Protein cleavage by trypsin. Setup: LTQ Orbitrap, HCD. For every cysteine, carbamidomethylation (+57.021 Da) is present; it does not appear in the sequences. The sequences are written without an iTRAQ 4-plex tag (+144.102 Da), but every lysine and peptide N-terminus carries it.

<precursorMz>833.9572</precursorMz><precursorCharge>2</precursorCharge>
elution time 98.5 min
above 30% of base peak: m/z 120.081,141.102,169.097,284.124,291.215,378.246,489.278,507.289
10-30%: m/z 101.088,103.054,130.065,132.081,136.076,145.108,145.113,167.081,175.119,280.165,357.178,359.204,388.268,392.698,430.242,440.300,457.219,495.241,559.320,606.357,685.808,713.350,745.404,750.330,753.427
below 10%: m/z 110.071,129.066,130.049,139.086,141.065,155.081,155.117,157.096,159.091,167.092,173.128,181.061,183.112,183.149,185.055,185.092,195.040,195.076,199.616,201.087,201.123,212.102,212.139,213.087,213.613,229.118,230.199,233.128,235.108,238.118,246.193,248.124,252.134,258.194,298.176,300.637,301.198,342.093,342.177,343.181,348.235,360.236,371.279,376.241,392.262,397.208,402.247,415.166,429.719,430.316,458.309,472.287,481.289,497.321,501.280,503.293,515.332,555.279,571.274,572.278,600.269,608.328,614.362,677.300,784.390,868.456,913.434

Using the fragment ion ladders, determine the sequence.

The 2+ precursor ion, m/z 833.9572, has neutral mass 1665.900 Da.

y ions, from the C-terminus, starting at water plus a proton (19.018):
y1 175.119: +156.101 = R
y3 359.204: +184.085 = a gap consistent with P + S
y4 472.287: +113.083 = L/I
y5 559.320: +87.033 = S
y6 745.404: +186.084 = W
Between the last y ion and the whole peptide (MH+): 921.50 = an unread stretch

In the b series, reading runs from the N-terminus and begins at a proton (1.007):
b1 258.194: +257.187 = L/I with the terminal +144.10
b2 371.279: +113.085 = L/I
b3 458.309: +87.030 = S
b4 515.332: +57.023 = G

The complement of y 745.404 lies 407.18 from b 515.332: an unread stretch

Putting the steps together: LLSG{407.18}WSL{184.085}R. This is not a full sequence. L = Leu or Ile.

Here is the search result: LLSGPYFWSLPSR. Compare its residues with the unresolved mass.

407.18: PYF, 407.185 by calculation
184.085: PS, 184.085 by calculation
Peptide mass: 1665.900 Da (calculated).

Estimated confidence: confident, 99%
Ions assigned: 120.081 (Imm-F) | 136.076 (Imm-Y) | 145.108 (cleaved tag) | 159.091 (Imm-W) | 175.119 (y1+) | 230.199 (a1+) | 258.194 (b1+) | 342.177 (y3-NH3+) | 359.204 (y3+) | 371.279 (b2+) | 430.316 (a3+) | 440.300 (b3-H2O+) | 458.309 (b3+) | 472.287 (y4+) | 497.321 (b4-H2O+) | 515.332 (b4+) | 559.320 (y5+) | 745.404 (y6+)